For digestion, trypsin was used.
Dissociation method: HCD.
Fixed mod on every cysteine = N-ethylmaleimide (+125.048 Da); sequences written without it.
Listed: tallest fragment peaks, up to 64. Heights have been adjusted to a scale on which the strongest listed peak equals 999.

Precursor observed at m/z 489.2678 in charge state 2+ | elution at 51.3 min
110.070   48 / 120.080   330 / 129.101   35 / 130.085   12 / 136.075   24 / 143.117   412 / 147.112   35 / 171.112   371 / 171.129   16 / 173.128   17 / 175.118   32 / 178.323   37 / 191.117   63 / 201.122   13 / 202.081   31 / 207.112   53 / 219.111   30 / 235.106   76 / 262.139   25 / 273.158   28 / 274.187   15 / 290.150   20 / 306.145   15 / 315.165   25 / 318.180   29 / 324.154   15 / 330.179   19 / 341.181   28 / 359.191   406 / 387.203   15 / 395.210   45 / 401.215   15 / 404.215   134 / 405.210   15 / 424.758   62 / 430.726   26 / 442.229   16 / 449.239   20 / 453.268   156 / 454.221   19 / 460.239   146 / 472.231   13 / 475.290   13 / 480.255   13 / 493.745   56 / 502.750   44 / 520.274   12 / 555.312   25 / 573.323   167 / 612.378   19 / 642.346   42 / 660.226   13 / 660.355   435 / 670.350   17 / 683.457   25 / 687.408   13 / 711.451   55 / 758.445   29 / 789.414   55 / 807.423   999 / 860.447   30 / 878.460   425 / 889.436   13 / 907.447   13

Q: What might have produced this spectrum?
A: VAFSLTPDK
Assignment confidence: almost certain, 99%

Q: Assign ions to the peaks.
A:
immonium F: 120.080
y1-H2O: 129.101
y1-NH3: 130.085
a2: 143.117
y1: 147.112
b2: 171.112
int(SL-CO): 173.128
int(AF-CO): 191.117
int(SL): 201.122
int(FS-CO): 207.112
int(AF): 219.111
int(FS): 235.106
y2: 262.139
int(AFS): 306.145
b3: 318.180
y3-H2O: 341.181
y3: 359.191
b4-H2O: 387.203
y7-H2O 2+: 395.210
y7 2+: 404.215
b4: 405.210
y8-H2O 2+: 430.726
y4-H2O: 442.229
int(FSLT): 449.239
y4: 460.239
y5-H2O: 555.312
y5: 573.323
y6-H2O: 642.346
y6: 660.355
y7-H2O: 789.414
y7: 807.423
y8-H2O: 860.447
y8: 878.460

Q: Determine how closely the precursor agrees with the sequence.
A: Error in ppm: -1.9 (calculated m/z 489.2687).

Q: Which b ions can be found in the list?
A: b2, b3 and b4.